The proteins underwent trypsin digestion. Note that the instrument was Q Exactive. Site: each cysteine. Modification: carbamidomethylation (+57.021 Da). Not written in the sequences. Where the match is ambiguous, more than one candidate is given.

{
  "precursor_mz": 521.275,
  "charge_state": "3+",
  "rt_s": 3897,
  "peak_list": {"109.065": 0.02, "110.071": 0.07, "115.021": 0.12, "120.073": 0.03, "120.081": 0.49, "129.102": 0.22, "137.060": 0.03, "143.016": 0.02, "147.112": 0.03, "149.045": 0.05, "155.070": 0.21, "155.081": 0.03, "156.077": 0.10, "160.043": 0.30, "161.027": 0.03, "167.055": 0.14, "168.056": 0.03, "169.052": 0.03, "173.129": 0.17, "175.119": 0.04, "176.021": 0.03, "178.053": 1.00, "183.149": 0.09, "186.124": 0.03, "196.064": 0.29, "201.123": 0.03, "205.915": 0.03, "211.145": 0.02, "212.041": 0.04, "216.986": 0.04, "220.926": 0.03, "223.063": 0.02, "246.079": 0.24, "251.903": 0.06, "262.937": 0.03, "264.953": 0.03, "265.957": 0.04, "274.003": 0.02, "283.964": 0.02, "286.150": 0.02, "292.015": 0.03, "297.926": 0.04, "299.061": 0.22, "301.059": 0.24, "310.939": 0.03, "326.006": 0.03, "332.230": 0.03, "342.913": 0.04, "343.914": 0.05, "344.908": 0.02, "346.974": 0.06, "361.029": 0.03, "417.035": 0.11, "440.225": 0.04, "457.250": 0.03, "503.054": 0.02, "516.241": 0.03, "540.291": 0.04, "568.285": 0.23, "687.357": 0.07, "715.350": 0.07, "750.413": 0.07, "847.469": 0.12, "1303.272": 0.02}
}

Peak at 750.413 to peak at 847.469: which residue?
With a residue mass of 97.053, proline (P) matches the gap of 97.056.

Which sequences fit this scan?
REPGQFPGFVDGKK
Confidence: high

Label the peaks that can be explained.
y1+ 147.112, y3+ 332.230, y7+ 750.413, y8+ 847.469, b2+ 286.150, b4+ 440.225, b5+ 568.285, b6+ 715.350, y1-H2O+ 129.102, a5+ 540.291, a6+ 687.357, imm(F) 120.081